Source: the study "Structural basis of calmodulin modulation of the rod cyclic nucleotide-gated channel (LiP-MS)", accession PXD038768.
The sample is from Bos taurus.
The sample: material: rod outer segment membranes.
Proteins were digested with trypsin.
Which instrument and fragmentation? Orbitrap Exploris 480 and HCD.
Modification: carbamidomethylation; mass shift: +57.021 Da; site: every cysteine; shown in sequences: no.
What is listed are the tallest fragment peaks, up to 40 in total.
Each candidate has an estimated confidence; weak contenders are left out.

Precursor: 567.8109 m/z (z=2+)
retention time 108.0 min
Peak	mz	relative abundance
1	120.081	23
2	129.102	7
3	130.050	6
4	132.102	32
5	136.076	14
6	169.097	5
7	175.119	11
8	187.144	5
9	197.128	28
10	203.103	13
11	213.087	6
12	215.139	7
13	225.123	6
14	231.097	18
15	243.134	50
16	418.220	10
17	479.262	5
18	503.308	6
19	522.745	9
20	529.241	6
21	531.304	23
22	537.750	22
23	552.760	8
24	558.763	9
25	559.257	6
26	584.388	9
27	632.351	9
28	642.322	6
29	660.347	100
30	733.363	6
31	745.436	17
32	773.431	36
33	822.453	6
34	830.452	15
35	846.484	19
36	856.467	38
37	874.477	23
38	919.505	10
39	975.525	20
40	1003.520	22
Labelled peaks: 132.102 y1 +L; 418.220 b3 +RNF; 531.304 b4 +L; 660.347 b5 +E; 773.431 b6 +L; 874.477 b7 +T; 1003.520 b8 +E; 243.134 y2-H2O; 856.467 b7-H2O; 503.308 a4; 632.351 a5; 745.436 a6; 846.484 a7; 975.525 a8; 187.144 int LT-CO; 197.128 int LT-H2O; 203.103 int TE-CO; 213.087 int TE-H2O; 215.139 int LT; 231.097 int TE; 120.081 Imm-F
Sequence: RNFLELTEL
Assignment confidence: 0.99
Modifications: none | Chemical formula: C51H83N13O16 | Calculated mass: 1133.6081 Da | Precursor error: -0.7 ppm | Share of listed intensity explained: 75% | Bond coverage: 6 of 8 | Organism: Bos taurus | Measured neutral mass: 1133.607 Da | Cleavage: one end was not made by the enzyme | Order taken from the database: R1-F3